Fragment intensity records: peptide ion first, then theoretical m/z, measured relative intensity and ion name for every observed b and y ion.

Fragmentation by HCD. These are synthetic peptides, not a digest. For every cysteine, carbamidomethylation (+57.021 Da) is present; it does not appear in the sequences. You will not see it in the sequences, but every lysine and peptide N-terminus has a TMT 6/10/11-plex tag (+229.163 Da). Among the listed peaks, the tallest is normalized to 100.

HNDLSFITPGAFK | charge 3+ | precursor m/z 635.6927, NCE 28
298.653 3 b3++
355.195 7 b4++
367.229 1 b1
374.731 100 y5++
376.276 13 y1
398.711 20 b5++
425.255 21 y6++
472.245 26 b6++
523.344 19 y2
528.787 13 b7++
579.311 25 b8++
594.381 9 y3
596.299 5 b3
627.838 2 b9++
651.403 20 y4
709.383 5 b4
748.456 76 y5
796.415 11 b5
849.503 13 y6
943.484 18 b6
962.587 1 y7
1056.568 10 b7
1157.615 13 b8

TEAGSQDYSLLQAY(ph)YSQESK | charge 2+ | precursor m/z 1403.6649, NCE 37
331.218 28 b1
376.276 47 y1
460.260 54 b2
463.308 58 y2
531.298 31 b3
588.319 24 b4
592.350 32 y3
675.351 20 b5
720.409 15 y4
803.410 17 b6
807.441 44 y5
918.437 100 b7
970.504 35 y6
1081.500 29 b8
1168.532 36 b9
1213.534 12 y7
1281.616 28 b10
1284.571 17 y8
1394.700 37 b11
1522.759 18 b12
1525.714 10 y10
1593.796 8 b13

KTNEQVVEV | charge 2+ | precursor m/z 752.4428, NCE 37
247.129 1 y2
466.284 18 b4++
530.314 100 b5++
579.848 61 b6++
587.428 2 b1
629.382 26 b7++
693.903 16 b8++
802.519 1 b3
931.561 4 b4
1059.620 8 b5
1158.688 3 b6
1257.757 1 b7

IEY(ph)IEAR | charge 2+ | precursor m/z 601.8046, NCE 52
175.119 85 y1
246.156 78 y2
343.254 36 b1
375.199 6 y3
472.297 100 b2
488.283 3 y4
715.327 20 b3
731.312 1 y5
828.411 2 b4